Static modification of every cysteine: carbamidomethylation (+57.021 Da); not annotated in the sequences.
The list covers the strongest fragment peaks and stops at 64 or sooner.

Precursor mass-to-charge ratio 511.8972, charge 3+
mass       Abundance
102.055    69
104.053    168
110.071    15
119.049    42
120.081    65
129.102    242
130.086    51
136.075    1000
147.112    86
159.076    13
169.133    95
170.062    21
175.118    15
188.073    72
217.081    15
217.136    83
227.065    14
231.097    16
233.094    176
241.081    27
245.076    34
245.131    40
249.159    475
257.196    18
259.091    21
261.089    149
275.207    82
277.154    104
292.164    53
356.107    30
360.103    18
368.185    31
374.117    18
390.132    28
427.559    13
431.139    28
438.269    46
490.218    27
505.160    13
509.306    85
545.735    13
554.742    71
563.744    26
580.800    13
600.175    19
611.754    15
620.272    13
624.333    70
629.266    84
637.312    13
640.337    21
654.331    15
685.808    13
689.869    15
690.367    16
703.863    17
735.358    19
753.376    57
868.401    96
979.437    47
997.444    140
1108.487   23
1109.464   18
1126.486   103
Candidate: YLMEEDEDAYKK
Confidence in the match: very strong
Modifications: none | Elemental formula: C67H100N14O25S | Error: -0.5 ppm | Bonds covered: 11 of 11 | Protein match: Large ribosomal subunit protein uL18 (RPL5, P46777) | Position in protein: 210-221
Ion assignments:
- imm Y, 136.075
- a2, 249.159
- y1-H2O, 129.102
- internal ME-CO, 233.094
- imm M, 104.053
- internal ME, 261.089
- y8, 997.444
- b2, 277.154
- y9, 1126.486
- y7, 868.401
- y1, 147.112
- y4, 509.306
- y10++, 629.266
- internal LM-CO, 217.136
- y2, 275.207
- y9-H2O++, 554.742
- y5, 624.333
- imm E, 102.055
- y6, 753.376
- internal YK, 292.164
- y1-NH3, 130.086
- y8-H2O, 979.437
- y3, 438.269
- internal LM, 245.131
- internal ED, 245.076
- y6-H2O++, 368.185
- internal EED-H2O, 356.107
- internal DEDA, 431.139
- internal MEE, 390.132
- y8-H2O++, 490.218
- internal EE-H2O, 241.081
- y9++, 563.744
- internal EE, 259.091
- y6-H2O, 735.358
- y9-NH3, 1109.464
- internal DED, 360.103
- y2-H2O, 257.196
- internal EED, 374.117
- internal EE-CO, 231.097
- internal ED-CO, 217.081
- internal ED-H2O, 227.065
- internal MEED, 505.160
- y11++, 685.808

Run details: Sample from Homo sapiens. The study examines PRMT5, a symmetric arginine dimethyltransferase, and its interacting nuclear and mitochondrial proteins in human cells, and evaluates arginine methylation of these partners. The sample was digested using trypsin. Instrument: Orbitrap Exploris 240 (fragmentation by HCD).